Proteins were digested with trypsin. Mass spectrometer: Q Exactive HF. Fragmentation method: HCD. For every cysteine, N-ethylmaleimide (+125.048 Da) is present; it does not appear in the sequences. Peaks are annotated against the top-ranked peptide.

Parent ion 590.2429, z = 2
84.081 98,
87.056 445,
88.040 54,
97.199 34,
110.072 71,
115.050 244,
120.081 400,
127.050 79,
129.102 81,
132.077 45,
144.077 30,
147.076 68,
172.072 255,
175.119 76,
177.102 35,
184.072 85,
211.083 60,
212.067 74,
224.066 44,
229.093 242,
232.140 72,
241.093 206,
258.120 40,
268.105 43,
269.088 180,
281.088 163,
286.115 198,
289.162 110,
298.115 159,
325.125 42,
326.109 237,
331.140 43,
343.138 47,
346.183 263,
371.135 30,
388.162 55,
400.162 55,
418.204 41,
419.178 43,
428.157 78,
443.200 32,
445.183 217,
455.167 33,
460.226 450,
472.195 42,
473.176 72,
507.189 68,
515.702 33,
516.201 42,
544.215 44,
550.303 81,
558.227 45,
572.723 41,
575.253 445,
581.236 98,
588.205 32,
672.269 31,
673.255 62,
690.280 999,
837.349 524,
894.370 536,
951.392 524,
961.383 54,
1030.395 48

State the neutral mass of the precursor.
It comes to 1178.471 Da, via (m/z − 1.00728) × 2.

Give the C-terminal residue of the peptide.
Arginine, written R.

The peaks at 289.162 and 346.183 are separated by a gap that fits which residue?
Subtraction gives 57.021, which matches the residue mass of glycine (G) (57.021).

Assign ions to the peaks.
y1 (175.12), y2 (232.14), y3 (289.16), y4 (346.18), y5 (460.23), y6 (575.25), y7 (690.28), y8 (837.35), y8 2+ (419.18), y9 (894.37), y10 (951.39), b2 (115.05), b3 (229.09), b4 (286.12), b5 (343.14), y5-NH3 (443.20), y6-NH3 (558.23), y7-H2O (672.27), y7-NH3 (673.26), b3-H2O (211.08), b3-NH3 (212.07), b4-H2O (268.11), b4-NH3 (269.09), b5-H2O (325.13), b5-NH3 (326.11), b6-H2O (472.20), b6-NH3 (473.18), b7-NH3 (588.21), a2 (87.06), a4 (258.12), parent-H2O 2+ (581.24), int GN-CO (144.08), int GN (172.07), Imm-D (88.04), Imm-F (120.08)

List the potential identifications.
GGNGGFDDNGGGR (confidence 99%)

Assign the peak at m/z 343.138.
Peak m/z 343.138 -> b5: the first 5 residues (GGNGG), charge 1+.